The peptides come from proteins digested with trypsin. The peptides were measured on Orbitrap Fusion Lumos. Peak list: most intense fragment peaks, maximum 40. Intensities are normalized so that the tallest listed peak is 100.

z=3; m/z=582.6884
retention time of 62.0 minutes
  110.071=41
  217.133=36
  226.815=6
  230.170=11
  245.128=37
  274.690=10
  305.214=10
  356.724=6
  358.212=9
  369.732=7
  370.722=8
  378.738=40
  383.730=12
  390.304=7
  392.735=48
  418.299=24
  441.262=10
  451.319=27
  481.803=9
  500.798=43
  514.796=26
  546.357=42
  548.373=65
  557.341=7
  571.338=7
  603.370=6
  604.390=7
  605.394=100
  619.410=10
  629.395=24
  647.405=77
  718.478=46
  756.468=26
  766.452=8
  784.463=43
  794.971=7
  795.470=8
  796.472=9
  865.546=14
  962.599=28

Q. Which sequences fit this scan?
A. (tmtpro)-LQTHPFLGPK(tmtpro) (very strong, 99%)

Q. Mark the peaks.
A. {"imm(H)": 110.071, "internal PF-CO": 217.133, "internal PF": 245.128, "y2(2+)": 274.690, "whole tag": 305.214, "internal PFL": 358.212, "b4-H2O(2+)": 383.730, "a1": 390.304, "b4(2+)": 392.735, "b1": 418.299, "b5(2+)": 441.262, "y1": 451.319, "y6(2+)": 481.803, "b6(2+)": 514.796, "b2": 546.357, "y2": 548.373, "b7(2+)": 571.338, "y3": 605.394, "a3": 619.410, "b3-H2O": 629.395, "b3": 647.405, "y4": 718.478, "a4": 756.468, "b4-H2O": 766.452, "b4": 784.463, "y5": 865.546, "y6": 962.599}

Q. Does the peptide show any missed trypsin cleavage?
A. Zero missed sites.

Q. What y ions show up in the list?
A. y1, y2, y3, y4, y5 and y6.

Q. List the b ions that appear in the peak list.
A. b1, b2, b3, b4, b5, b6 and b7.

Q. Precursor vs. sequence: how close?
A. Theoretical m/z = 582.6901, thus error = -2.9 ppm.